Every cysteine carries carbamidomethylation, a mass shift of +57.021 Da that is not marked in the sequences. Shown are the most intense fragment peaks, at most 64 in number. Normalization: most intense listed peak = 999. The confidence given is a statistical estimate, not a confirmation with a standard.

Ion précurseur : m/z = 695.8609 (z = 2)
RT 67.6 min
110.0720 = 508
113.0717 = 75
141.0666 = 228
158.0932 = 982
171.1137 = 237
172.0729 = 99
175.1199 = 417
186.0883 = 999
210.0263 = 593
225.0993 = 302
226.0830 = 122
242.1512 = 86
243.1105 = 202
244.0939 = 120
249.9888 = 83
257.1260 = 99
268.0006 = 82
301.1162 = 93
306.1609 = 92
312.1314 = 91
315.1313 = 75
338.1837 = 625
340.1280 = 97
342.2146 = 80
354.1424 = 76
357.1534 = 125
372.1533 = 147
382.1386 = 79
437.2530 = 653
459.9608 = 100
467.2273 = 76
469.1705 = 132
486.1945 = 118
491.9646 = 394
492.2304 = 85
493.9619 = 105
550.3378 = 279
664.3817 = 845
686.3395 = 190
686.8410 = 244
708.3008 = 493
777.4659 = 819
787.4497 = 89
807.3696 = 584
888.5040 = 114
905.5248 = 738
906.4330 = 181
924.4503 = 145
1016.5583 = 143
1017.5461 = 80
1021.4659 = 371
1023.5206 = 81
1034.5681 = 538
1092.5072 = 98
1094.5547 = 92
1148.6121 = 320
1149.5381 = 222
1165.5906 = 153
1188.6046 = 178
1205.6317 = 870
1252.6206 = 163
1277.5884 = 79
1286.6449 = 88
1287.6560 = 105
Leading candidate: NAGNEQLNIVYR - confident, 99%
Mods: none; Formula: C59H95N19O20; Matched intensity: 62%; Bond coverage: 10 of 11; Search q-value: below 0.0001; Precursor neutral mass: 1389.707 Da; Order taken from the database: N1-A2
Peaks accounted for:
110.0720 = 508 "?"
113.0717 = 75 "?"
141.0666 = 228 "?"
158.0932 = 982 "a2"
171.1137 = 237 "?"
172.0729 = 99 "internal-GN"
175.1199 = 417 "y1"
186.0883 = 999 "b2"
210.0263 = 593 "?"
225.0993 = 302 "b3-H2O"
226.0830 = 122 "b3-NH3"
242.1512 = 86 "internal-QL"
243.1105 = 202 "b3"
244.0939 = 120 "internal-NE"
249.9888 = 83 "?"
257.1260 = 99 "?"
268.0006 = 82 "?"
301.1162 = 93 "internal-GNE"
306.1609 = 92 "?"
312.1314 = 91 "?"
315.1313 = 75 "?"
338.1837 = 625 "y2"
340.1280 = 97 "b4-NH3"
342.2146 = 80 "?"
354.1424 = 76 "internal-NEQ-H2O"
357.1534 = 125 "b4"
372.1533 = 147 "internal-NEQ"
382.1386 = 79 "?"
437.2530 = 653 "y3"
459.9608 = 100 "?"
467.2273 = 76 "?"
469.1705 = 132 "b5-NH3"
486.1945 = 118 "b5"
491.9646 = 394 "?"
492.2304 = 85 "?"
493.9619 = 105 "?"
550.3378 = 279 "y4"
664.3817 = 845 "y5"
686.3395 = 190 "?"
686.8410 = 244 "?"
708.3008 = 493 "?"
777.4659 = 819 "y6"
787.4497 = 89 "?"
807.3696 = 584 "?"
888.5040 = 114 "y7-NH3"
905.5248 = 738 "y7"
906.4330 = 181 "?"
924.4503 = 145 "?"
1016.5583 = 143 "y8-H2O"
1017.5461 = 80 "y8-NH3"
1021.4659 = 371 "?"
1023.5206 = 81 "?"
1034.5681 = 538 "y8"
1092.5072 = 98 "?"
1094.5547 = 92 "?"
1148.6121 = 320 "y9"
1149.5381 = 222 "?"
1165.5906 = 153 "?"
1188.6046 = 178 "y10-NH3"
1205.6317 = 870 "y10"
1252.6206 = 163 "?"
1277.5884 = 79 "?"
1286.6449 = 88 "?"
1287.6560 = 105 "?"
Likely co-fragmented peptide: HSAAVADEYLSAR, 2+, precursor 695.34. Ions: 924.45: y8; 1023.52: y9; 1094.55: y10; 1165.59: y11; 1252.62: y12

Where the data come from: Proteins were digested with trypsin. Spectra were acquired on Q Exactive.